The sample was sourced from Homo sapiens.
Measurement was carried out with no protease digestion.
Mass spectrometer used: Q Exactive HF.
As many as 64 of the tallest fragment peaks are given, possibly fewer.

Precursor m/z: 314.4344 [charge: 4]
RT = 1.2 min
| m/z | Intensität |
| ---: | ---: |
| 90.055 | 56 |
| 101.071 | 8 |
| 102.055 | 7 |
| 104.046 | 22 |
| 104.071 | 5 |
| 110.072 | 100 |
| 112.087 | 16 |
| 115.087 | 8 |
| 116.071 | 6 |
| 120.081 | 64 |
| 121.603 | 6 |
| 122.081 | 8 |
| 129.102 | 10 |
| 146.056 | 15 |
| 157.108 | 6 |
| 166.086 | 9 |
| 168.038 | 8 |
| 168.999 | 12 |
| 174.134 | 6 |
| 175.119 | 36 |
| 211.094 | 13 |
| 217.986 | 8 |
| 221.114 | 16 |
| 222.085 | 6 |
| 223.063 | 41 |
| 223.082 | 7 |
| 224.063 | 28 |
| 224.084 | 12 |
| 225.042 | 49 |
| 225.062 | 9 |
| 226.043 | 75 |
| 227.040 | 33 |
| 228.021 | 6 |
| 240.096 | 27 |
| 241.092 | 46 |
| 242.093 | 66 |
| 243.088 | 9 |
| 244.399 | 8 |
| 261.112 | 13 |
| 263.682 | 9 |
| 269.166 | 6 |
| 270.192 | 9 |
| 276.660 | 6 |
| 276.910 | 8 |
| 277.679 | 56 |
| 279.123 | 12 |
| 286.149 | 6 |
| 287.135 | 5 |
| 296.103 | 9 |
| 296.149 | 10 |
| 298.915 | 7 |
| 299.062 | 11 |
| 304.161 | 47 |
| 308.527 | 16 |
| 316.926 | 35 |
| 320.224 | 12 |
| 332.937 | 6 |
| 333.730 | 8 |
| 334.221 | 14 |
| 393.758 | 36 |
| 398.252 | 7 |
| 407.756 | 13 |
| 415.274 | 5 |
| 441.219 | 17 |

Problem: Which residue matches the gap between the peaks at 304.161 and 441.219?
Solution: The gap equals 137.058 and corresponds to histidine (H), which has a residue mass of 137.059.

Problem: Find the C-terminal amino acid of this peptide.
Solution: Arginine [R].

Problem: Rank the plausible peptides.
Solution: RLQRLFHER
Estimated probability: 99%

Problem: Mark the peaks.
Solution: Imm-Q (101.071) | Imm-E (102.055) | Imm-H (110.072) | Imm-R-NH3 (112.087) | Imm-F (120.081) | y1-H2O (157.108) | y1 (175.119) | y3²⁺ (221.114) | b4-NH3²⁺ (269.166) | b2 (270.192) | b4²⁺ (277.679) | y2-H2O (286.149) | y2-NH3 (287.135) | y2 (304.161) | b5²⁺ (334.221) | b3 (398.252) | b6²⁺ (407.756) | y3 (441.219)

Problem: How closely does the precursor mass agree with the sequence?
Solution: Error in ppm: -1.6 (calculated m/z 314.4349).

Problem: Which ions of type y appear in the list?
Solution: y1, y2 and y3.